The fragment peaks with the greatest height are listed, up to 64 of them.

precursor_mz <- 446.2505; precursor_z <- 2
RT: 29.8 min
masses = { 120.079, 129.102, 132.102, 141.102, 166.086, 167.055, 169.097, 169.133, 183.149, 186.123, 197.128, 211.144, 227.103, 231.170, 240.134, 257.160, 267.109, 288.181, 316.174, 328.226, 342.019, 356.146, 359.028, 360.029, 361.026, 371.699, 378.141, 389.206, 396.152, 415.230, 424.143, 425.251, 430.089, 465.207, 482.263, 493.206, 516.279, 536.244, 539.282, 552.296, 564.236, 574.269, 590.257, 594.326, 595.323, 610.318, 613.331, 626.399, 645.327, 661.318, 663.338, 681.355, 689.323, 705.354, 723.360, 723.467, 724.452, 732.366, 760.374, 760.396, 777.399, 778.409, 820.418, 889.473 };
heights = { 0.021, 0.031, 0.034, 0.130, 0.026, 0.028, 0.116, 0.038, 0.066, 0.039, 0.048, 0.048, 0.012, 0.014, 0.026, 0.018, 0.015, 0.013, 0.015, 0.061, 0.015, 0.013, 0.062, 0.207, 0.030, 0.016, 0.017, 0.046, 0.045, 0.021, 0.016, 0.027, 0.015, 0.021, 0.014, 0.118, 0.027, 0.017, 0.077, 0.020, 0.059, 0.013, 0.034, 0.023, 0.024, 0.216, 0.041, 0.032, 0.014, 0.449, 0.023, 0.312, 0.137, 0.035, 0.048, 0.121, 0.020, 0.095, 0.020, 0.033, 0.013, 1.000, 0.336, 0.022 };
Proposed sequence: LPAAGKSTF - 99%
Elemental formula: C41H66N10O12 | Theoretical neutral mass: 890.4862 Da | Cleavages seen: 6 of 8 | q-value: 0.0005 | From protein: L-seryl-tRNA(Sec) kinase (PSTK, Q8IV42) | Measured neutral mass: 890.486 Da | Residues whose order the peaks leave open: K6-T8
Fragment matches: {"y8": 778.409, "y7": 681.355, "y6": 610.318, "y5": 539.282, "a2": 183.149, "b2": 211.144, "y8-H2O": 760.396, "internal PAAGK": 425.251, "y1": 166.086, "internal PAA": 240.134, "Imm-F": 120.079, "internal AGK": 257.160, "y4": 482.263}

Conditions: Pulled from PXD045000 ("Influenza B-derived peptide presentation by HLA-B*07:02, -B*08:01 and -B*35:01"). Sample organism: Homo sapiens. The study identifies influenza B virus peptides presented by HLA-B*07:02, -B*08:01 and -B*35:01, using C1R B-lymphoblastoid cells transfected with each allele, infected with influenza B or left uninfected, and profiling HLA class I immunopeptidomes. This deposit holds the uninfected C1R.B*07:02 and C1R.B*35:01 samples, each split into 9 peptide fraction pools. The peptides under study were measured in the absence of a protease digestion step. Acquisition instrument: Q Exactive.